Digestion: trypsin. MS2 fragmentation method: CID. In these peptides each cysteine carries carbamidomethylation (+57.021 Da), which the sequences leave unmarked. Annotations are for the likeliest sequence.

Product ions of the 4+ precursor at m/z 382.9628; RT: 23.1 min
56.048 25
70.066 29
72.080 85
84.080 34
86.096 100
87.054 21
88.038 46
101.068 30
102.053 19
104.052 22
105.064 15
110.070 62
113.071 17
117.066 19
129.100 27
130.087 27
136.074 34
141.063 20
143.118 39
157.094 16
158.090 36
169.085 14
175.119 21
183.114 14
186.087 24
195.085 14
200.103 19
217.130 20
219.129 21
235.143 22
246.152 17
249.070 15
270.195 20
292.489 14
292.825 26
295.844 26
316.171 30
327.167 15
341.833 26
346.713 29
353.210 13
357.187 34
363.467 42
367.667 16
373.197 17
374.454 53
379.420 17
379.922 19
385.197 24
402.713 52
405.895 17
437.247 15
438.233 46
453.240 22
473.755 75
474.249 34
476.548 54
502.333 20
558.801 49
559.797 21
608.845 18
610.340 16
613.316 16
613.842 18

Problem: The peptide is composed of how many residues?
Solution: Residue count: 16.

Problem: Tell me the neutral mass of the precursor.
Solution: From (m/z − 1.00728) × 4 we get 1527.822 Da.

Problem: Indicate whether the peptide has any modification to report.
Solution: None.

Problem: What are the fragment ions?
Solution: 175.119: y1, 246.152: y2, 610.340: y6, 402.713: y8²⁺, 438.233: y9²⁺, 292.489: y9³⁺, 473.755: y10²⁺, 316.171: y10³⁺, 558.801: y12²⁺, 405.895: y13³⁺, 186.087: b2, 87.054: a1, 158.090: a2, 200.103: int. AAG, 72.080: imm V, 86.096: imm L/I, 110.070: imm H

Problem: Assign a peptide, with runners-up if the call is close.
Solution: NAQVGIAAGHGAHVAR (0.90)